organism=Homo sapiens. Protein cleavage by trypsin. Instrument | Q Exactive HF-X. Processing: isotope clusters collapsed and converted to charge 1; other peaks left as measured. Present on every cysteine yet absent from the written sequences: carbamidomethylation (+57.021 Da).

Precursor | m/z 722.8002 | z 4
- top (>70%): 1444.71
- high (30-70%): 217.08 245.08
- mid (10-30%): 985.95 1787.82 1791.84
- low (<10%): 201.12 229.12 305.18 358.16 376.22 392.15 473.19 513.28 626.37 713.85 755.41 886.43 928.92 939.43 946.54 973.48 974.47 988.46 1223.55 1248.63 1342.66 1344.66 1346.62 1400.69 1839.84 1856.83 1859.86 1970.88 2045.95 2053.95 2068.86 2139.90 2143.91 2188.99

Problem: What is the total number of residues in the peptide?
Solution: 25 residues in total.

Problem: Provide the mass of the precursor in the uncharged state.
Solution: Mass (neutral) 2887.172 Da, computed as (m/z − 1.00728) × 4.

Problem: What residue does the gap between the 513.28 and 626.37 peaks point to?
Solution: The peaks are 113.09 apart, matching leucine or isoleucine (L/I) with residue mass 113.08.

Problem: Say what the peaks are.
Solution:
y3: 305.18
y4: 376.22
y5: 513.28
y6: 626.37
y7: 755.41
y9: 973.48
y16: 1787.82
y18: 2068.86
y19: 2139.90
b2: 245.08
b3: 358.16
b4: 473.19
y17-H3PO4: 1856.83
y17-H3PO4++: 928.92
y18-H3PO4: 1970.88
y18-H3PO4++: 985.95
y20-H3PO4: 2188.99
a2: 217.08
int. ID-CO: 201.12
int. ID: 229.12
int. DEF: 392.15

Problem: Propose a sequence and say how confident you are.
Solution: DEIDEFANS[Phospho]PSEDKEESMEIHATGK
Estimated probability: 0.98

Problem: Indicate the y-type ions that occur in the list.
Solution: y3, y4, y5, y6, y7, y9, y16, y18 and y19.

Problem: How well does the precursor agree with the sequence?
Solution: We calculate m/z 722.8009, so the error is -0.9 ppm.